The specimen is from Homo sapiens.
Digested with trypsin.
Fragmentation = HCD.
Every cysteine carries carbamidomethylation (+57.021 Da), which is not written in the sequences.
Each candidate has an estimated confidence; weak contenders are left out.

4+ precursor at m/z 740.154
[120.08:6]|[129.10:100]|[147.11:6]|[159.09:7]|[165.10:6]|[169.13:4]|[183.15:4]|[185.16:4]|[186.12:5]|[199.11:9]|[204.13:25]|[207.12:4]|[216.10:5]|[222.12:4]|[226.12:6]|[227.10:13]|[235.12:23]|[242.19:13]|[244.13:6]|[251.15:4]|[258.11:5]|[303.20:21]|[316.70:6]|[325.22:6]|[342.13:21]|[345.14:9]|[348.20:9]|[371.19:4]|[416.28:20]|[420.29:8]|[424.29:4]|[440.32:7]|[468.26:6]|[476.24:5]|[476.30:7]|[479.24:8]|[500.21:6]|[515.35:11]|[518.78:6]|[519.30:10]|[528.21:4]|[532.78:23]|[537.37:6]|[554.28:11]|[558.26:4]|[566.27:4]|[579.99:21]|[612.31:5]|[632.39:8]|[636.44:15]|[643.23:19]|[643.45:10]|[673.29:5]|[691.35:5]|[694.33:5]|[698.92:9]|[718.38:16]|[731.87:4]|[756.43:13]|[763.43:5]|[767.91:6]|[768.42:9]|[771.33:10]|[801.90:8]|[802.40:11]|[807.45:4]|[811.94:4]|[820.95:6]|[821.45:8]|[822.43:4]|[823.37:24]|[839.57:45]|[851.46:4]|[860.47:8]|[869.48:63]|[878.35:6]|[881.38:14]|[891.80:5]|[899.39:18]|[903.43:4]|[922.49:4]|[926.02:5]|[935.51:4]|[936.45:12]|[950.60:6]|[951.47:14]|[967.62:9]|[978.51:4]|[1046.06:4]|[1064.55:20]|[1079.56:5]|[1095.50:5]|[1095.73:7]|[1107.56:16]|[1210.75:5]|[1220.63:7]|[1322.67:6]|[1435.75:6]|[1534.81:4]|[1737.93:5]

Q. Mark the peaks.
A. 147.11 (y1 +K) | 204.13 (y2 +G) | 303.20 (y3 +V) | 416.28 (y4 +L) | 515.35 (y5 +V) | 643.45 (y6 +K) | 839.57 (y8 +PV) | 420.29 (y8^2) | 967.62 (y9 +Q) | 1095.73 (y10 +K) | 1210.75 (y11 +D) | 698.92 (y12^2 +W) | 756.43 (y13^2 +D) | 820.95 (y14^2 +E) | 1737.93 (y15 +P) | 869.48 (y15^2) | 579.99 (y15^3) | 926.02 (y16^2 +L) | 891.80 (y23^3) | 519.30 (b4) | 632.39 (b5 +L) | 316.70 (b5^2) | 763.43 (b6 +M) | 978.51 (b8 +SQ) | 1107.56 (b9 +E) | 554.28 (b9^2) | 1220.63 (b10 +L) | 186.12 (y2-18) | 950.60 (y9-17) | 811.94 (y14-18^2) | 860.47 (y15-18^2) | 1046.06 (y18-17^2) | 251.15 (b4-18^2) | 129.10 (a1) | 1079.56 (a9) | 199.11 (int(PE-28)) | 207.12 (int(PH-28)) | 216.10 (int(SQ)) | 226.12 (int(QP)) | 227.10 (int(PE)) | 235.12 (int(PH)) | 244.13 (int(DK)) | 258.11 (int(QE)) | 325.22 (int(PVK)) | 342.13 (int(PED)) | 345.14 (int(SQE)) | 348.20 (int(PHL)) | 371.19 (int(QEL)) | 424.29 (int(PVKV)) | 440.32 (int(VKVL)) | 476.30 (int(KPHL)) | 479.24 (int(PHLM)) | 528.21 (int(PEDW)) | 537.37 (int(PVKVL)) | 558.26 (int(WDKQ)) | 566.27 (int(PHLMS)) | 636.44 (int(PVKVLV)) | 643.23 (int(PEDWD)) | 694.33 (int(PHLMSQ)) | 771.33 (int(PEDWDK)) | 159.09 (imm W) | 821.45 (y14^2+i)

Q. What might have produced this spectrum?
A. {"[+43.0058]-IKPHLMSQELPEDWDKQPVKVLVGK": "99%"}